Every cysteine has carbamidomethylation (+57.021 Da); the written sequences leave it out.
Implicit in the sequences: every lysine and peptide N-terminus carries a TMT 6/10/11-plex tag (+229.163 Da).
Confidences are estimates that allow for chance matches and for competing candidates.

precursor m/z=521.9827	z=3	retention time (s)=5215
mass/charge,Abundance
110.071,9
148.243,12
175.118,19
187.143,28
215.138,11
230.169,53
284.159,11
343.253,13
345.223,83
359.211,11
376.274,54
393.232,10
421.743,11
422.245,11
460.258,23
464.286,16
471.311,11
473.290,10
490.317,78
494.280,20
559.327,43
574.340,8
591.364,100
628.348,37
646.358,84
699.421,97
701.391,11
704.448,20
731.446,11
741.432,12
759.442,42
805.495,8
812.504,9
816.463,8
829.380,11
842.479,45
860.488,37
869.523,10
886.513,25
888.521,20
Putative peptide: TEVSLTLTNK
Chance of being right: 99%
Mods: only the fixed ones
Residues the ladder does not order: T1-E2
Marked peaks: 376.274: y1; 490.317: y2; 591.364: y3; 704.448: y4; 805.495: y5; 460.258: b2; 559.327: b3; 646.358: b4; 759.442: b5; 860.488: b6; 473.290: y2-NH3; 574.340: y3-NH3; 628.348: b4-H2O; 741.432: b5-H2O; 842.479: b6-H2O; 731.446: a5; 187.143: internal-LT-CO; 215.138: internal-LT; 230.169: intact tag

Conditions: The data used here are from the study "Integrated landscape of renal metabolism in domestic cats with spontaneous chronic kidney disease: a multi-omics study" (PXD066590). This one is from Felis catus. Sample details: material: kidney cortex. Protein cleavage by trypsin. The experiment used Orbitrap Fusion Lumos as its mass spectrometer.